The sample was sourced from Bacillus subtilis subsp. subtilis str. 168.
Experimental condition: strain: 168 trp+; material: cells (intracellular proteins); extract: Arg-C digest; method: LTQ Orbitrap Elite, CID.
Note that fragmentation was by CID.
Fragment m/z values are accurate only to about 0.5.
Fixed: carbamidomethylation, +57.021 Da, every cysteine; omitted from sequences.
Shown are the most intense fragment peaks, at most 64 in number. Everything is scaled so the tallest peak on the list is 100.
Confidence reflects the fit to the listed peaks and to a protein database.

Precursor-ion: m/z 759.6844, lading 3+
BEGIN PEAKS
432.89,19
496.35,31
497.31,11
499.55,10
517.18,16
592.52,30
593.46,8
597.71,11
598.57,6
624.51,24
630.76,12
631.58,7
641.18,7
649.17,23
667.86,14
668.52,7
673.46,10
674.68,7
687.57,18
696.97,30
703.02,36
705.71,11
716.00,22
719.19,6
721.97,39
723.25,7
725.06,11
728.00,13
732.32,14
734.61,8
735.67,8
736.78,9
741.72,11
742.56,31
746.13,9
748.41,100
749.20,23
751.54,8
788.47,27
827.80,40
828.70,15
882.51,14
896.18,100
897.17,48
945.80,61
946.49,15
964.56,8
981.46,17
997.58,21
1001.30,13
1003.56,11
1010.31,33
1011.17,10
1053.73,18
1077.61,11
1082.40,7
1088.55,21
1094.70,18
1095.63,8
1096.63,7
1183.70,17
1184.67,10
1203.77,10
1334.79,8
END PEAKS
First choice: NGSEVHDEIIWDEEKGYTR
Chance of being right: 0.99
Mods: none; Calculated monoisotopic mass: 2276.0346 Da; Mass error: -1.4 ppm; Intensity explained: 48%; Backbone bonds with an ion: 11 of 18; Protein: Chorismate synthase (aroC, P31104); Location: 270-288; Species: Bacillus subtilis; Observed mass: 2276.031 Da
Identified fragments:
y4+ 496.35
y5+ 624.51
y8+ 997.58
y8++ 499.55
y9+ 1183.70
y9++ 592.52
y10++ 649.17
y11++ 705.71
y14++ 896.18
y15++ 945.80
y16++ 1010.31
y17++ 1053.73
y17+++ 703.02
y18++ 1082.40
y18+++ 721.97
b9+ 981.46
b10+ 1094.70
b11++ 641.18
b9-NH3+ 964.56
y13++ or b14++ 827.80
y7+ or b15-H2O++ 882.51
y4+ isotope 497.31
b10+ isotope 1095.63
y9+ isotope 1184.67